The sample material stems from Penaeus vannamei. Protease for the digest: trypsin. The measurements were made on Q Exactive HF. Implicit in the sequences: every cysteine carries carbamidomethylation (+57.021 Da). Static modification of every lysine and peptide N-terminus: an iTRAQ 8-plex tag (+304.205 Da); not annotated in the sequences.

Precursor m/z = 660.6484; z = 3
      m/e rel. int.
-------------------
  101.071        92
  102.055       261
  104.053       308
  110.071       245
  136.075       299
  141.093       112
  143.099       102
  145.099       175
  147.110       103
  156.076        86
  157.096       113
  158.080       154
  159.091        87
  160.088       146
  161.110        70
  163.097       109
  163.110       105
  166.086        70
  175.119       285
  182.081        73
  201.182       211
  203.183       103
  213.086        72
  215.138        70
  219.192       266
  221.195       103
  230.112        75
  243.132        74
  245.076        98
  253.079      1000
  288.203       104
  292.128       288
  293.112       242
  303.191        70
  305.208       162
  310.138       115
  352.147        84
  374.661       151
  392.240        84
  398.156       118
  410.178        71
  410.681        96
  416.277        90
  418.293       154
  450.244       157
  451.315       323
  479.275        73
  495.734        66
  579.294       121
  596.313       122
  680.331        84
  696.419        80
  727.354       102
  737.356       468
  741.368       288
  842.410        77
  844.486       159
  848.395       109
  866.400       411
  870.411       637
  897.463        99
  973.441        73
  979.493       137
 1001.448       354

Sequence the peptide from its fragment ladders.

From precursor m/z 660.6484 and charge 3+, the neutral mass comes to 1978.923 Da.

Stepping through the y ions from the C-terminus, beginning from water plus a proton (19.018):
y1 175.119: +156.101 = R
y3 450.244: +275.125 = a mass that would fit F + Q
y4 579.294: +129.050 = E
y5 680.331: +101.037 = T
y6 737.356: +57.025 = G
y7 866.400: +129.044 = E
y8 979.493: +113.093 = L/I
What remains between the final y ion and the whole peptide (MH+)? 1000.44 = a gap that this step does not resolve

Starting from a proton (1.007), the b series reads from the N-terminus:
b1 392.240: +391.233 = S with the terminal +304.21
b2 479.275: +87.035 = S
b4 741.368: +262.093 = a mass that would fit D + F, or M + M
b5 870.411: +129.043 = E
b6 1001.448: +131.037 = M

Reading, N- to C-terminus: SS<262.093>EMLEGTE<275.125>R (unresolved stretches are given as masses). L = Leu or Ile.

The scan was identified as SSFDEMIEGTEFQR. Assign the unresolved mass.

- FD: calculated 262.095, observed 262.093
- FQ: calculated 275.127, observed 275.125
The whole peptide comes to 1978.925 Da, against 1978.923 measured.

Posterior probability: 99%
Fragment matches: 175.119: y1, 450.244: y3, 579.294: y4, 680.331: y5, 737.356: y6, 866.400: y7, 979.493: y8, 392.240: b1, 479.275: b2, 741.368: b4, 870.411: b5, 1001.448: b6, 848.395: y7-H2O, 101.071: immonium Q, 102.055: immonium E, 104.053: immonium M